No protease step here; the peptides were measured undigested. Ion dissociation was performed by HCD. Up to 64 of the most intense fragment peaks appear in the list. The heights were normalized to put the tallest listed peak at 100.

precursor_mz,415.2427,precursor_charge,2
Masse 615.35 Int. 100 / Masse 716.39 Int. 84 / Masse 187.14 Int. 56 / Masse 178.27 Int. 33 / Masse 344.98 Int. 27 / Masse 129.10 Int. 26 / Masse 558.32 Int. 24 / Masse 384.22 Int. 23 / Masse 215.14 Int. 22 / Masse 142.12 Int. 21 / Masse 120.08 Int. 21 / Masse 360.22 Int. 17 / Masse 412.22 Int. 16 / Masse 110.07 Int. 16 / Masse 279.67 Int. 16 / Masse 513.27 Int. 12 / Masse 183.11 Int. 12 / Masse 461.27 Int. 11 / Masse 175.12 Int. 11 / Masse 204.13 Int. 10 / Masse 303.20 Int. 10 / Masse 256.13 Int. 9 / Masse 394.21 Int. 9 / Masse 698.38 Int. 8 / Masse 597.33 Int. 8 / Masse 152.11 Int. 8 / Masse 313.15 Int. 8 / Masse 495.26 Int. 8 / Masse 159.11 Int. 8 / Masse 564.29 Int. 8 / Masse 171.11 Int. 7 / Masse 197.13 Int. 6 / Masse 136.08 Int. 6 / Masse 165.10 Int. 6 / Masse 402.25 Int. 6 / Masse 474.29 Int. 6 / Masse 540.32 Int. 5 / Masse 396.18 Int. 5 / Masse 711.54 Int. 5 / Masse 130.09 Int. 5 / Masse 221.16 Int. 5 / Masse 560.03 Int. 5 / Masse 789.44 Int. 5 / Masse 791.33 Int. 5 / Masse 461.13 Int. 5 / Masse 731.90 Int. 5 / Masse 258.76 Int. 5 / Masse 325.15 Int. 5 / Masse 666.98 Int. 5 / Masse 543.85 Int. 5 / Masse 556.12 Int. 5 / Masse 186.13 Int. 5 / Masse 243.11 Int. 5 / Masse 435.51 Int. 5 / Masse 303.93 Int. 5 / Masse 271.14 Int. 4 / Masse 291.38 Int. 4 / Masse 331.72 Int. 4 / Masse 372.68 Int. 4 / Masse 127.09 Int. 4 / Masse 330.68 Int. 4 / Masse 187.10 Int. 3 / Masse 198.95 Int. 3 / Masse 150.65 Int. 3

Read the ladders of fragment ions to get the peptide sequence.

The neutral mass calculated from the precursor m/z 415.2427 and charge 2+ is 828.471 Da.

y ladder, read from the C-terminal end, beginning with water plus a proton (19.018):
y2 204.13: +185.11 = possibly G + K (order not shown)
y3 303.20: +99.07 = V
y4 360.22: +57.02 = G
y5 461.27: +101.05 = T
y6 558.32: +97.05 = P
y7 615.35: +57.03 = G
y8 716.39: +101.04 = T
From the end of the y ladder to the whole peptide (MH+): 113.09 = L/I

Reading, N- to C-terminus: LTGPTGV[185.11 Da] (unresolved stretches are given as masses). L is written for L/I.

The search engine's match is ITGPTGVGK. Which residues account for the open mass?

185.11 = GK (calculated 185.116)
Total: 828.471 Da calculated, 828.471 Da from the precursor.

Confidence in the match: almost certain
Assignments: 204.13 y_2; 303.20 y_3; 360.22 y_4; 461.27 y_5; 558.32 y_6; 279.67 y_6++; 615.35 y_7; 716.39 y_8; 215.14 b_2; 129.10 y_1-H2O; 130.09 y_1-NH3; 186.13 y_2-H2O; 597.33 y_7-H2O; 698.38 y_8-H2O; 197.13 b_2-H2O; 187.14 a_2; 256.13 int. TGP; 313.15 int. GPTG; 412.22 int. PTGVG